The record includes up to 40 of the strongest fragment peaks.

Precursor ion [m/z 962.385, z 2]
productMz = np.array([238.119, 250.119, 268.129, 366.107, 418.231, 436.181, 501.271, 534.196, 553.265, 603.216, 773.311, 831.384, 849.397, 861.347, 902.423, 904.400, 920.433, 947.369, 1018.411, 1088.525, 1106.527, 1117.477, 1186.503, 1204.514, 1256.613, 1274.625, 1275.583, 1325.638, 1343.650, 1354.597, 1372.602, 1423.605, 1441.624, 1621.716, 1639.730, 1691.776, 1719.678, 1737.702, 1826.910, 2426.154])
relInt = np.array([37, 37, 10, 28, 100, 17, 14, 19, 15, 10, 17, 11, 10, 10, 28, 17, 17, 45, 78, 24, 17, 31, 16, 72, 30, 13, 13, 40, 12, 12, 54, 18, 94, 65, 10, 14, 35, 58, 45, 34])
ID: DAPTS[+79.9663]PASVASSSST[+79.9663]PSSK (0.80); DAPTS[+79.9663]PASVASSS[+79.9663]STPSSK (0.05); DAPT[+79.9663]SPASVASSSST[+79.9663]PSSK (0.05)
Source protein: Transducin-like enhancer protein 3 (TLE3, Q04726)
Taxon: Homo sapiens
Neutral mass: 1922.755 Da
Ion assignments, assuming the first: int(PTS[+79.9663]) at 366.107; y4 at 418.231; y5-H3PO4 at 501.271; int(PTS[+79.9663]PA) at 534.196; y7 at 773.311; y9-H3PO4 at 849.397; y10-H3PO4 at 920.433; y9 at 947.369; y10 at 1018.411; y12-H3PO4 at 1106.527; y11 at 1117.477; y12-H2O at 1186.503; y12 at 1204.514; y14-H3PO4 at 1274.625; y14-H2O at 1354.597; y14 at 1372.602; y15-H3PO4 at 1441.624; y17-H3PO4 at 1639.730; y17-H2O at 1719.678; y17 at 1737.702

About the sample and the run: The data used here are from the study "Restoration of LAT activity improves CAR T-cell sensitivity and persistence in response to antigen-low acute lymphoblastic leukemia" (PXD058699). Derived from Homo sapiens. The protease here was trypsin. Mass spectrometer: Q Exactive HF-X. Multiply charged fragments may be listed at their singly charged m/z, since the data were charge-deconvoluted.